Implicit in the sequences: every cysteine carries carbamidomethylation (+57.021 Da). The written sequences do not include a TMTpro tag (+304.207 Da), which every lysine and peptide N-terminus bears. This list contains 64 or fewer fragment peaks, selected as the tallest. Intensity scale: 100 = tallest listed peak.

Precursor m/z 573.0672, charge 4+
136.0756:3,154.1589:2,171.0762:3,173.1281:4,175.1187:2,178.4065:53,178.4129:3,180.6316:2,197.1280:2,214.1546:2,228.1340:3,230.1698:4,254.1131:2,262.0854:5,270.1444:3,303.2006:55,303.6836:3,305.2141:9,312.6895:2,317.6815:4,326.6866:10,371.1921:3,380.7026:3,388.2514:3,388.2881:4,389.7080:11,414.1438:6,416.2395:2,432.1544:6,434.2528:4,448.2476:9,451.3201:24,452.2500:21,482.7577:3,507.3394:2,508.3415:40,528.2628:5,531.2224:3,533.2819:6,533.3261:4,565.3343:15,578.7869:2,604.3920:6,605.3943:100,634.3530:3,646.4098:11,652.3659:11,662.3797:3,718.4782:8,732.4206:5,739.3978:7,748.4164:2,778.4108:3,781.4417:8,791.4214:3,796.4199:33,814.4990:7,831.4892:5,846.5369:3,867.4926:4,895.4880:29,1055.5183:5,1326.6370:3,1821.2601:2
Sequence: M(ox)LSSGVCTSTVQLPGK
Reliability: high
PTMs: oxidation on M1; Chemical formula: C85[13C]14H171N21[15N]4O31S2; Matched intensity: 63%; Bond coverage: 12 of 15; Source protein: Retinol dehydrogenase 11 (RDH11, Q8TC12); Residues: 27-42; Protein's organism: Homo sapiens; Order not shown by the fragments: T8-V11
Fragment annotation:
* 451.3201 = y1
* 508.3415 = y2
* 605.3943 = y3
* 303.2006 = y3²⁺
* 718.4782 = y4
* 846.5369 = y5
* 452.2500 = b1
* 565.3343 = b2
* 652.3659 = b3
* 739.3978 = b4
* 796.4199 = b5
* 895.4880 = b6
* 1055.5183 = b7
* 634.3530 = b3-H2O
* 732.4206 = b5-CH4SO
* 778.4108 = b5-H2O
* 831.4892 = b6-CH4SO
* 1326.6370 = b10-H2O
* 867.4926 = a6
* 228.1340 = VQ internal
* 262.0854 = CT internal
* 305.2141 = tag ion

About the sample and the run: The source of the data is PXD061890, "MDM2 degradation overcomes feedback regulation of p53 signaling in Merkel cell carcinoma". Organism of origin: Homo sapiens. The study tests whether degrading MDM2 (KTX-049, KT-253) activates p53 more potently than inhibiting it (DS-3032) in Merkel cell carcinoma. In this dataset, virus-positive MCC cell lines MKL-1 and WaGa were treated in triplicate with DMSO, KTX-049 or DS-3032 for 1 or 24 h. Their proteomes were profiled by TMT multiplexing, with each run being one fraction of a cell-line plex. Proteins were proteolysed with trypsin. The instrument in this experiment was Orbitrap Fusion Lumos; ions were fragmented by HCD.